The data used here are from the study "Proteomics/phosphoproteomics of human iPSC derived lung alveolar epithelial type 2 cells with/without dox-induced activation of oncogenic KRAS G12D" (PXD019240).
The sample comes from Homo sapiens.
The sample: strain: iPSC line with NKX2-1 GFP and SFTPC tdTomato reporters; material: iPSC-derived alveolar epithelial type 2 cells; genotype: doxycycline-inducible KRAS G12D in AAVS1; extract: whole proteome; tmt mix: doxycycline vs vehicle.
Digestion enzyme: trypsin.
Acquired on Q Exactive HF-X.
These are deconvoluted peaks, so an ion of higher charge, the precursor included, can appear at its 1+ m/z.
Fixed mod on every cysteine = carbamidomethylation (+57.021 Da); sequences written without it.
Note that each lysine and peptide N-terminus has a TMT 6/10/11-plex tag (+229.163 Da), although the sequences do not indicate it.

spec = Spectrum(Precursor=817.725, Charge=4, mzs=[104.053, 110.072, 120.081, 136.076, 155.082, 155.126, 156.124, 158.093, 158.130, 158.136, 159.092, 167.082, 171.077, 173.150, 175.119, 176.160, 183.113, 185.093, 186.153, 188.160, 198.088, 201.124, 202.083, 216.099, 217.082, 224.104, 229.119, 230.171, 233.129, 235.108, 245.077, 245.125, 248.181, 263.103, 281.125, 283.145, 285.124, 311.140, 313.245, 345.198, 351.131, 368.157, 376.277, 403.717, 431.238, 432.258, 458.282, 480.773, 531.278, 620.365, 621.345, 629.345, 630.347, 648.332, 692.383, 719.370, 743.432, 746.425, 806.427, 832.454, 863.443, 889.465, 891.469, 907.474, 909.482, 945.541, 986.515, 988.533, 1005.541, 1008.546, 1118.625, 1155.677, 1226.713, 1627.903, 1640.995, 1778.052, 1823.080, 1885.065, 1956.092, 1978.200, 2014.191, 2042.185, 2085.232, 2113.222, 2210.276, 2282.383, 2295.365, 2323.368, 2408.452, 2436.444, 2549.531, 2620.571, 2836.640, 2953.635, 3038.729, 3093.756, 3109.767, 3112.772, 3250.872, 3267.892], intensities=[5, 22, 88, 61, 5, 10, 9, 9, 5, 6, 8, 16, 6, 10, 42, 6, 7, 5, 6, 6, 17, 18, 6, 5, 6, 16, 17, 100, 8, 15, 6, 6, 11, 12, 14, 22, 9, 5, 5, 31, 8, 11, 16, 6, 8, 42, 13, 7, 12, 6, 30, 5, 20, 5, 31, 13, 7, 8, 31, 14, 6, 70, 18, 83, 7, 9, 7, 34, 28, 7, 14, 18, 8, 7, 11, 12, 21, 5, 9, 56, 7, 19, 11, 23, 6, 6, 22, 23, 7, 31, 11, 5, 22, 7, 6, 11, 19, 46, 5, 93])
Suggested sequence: DWVLNEFKHGKAPILIATDVASR (prob. 99%)
Mods: only the fixed ones
Bonds covered: 16 of 22
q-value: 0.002
Protein: Probable ATP-dependent RNA helicase DDX5 (DDX5, P17844)
Residues: 381-403
Protein's organism: Homo sapiens
Order not fixed by the main ion series: N5-E6, F7-K8, G10-K11, T18-D19, V20-S22
Explained peaks: 110.072 imm. H | 120.081 imm. F | 158.093 y1-NH3 | 159.092 imm. W | 175.119 y1 | 230.171 cleaved tag | 245.125 y2-NH3 | 345.198 b1 | 432.258 y4 | 531.278 b2 | 630.347 b3 | 648.332 y6 | 719.370 y7 | 743.432 b4 | 832.454 y8 | 945.541 y9 | 986.515 b6 | 1155.677 y11 | 1226.713 y12 | 1627.903 b9 | 1640.995 y14 | 1778.052 y15 | 2014.191 a11 | 2042.185 b11 | 2085.232 a12 | 2113.222 b12 | 2210.276 b13 | 2282.383 y17 | 2295.365 a14 | 2323.368 b14 | 2408.452 a15 | 2436.444 b15 | 2549.531 b16 | 2620.571 b17 | 2836.640 b19 | 3093.756 b22 | 3267.892 precursor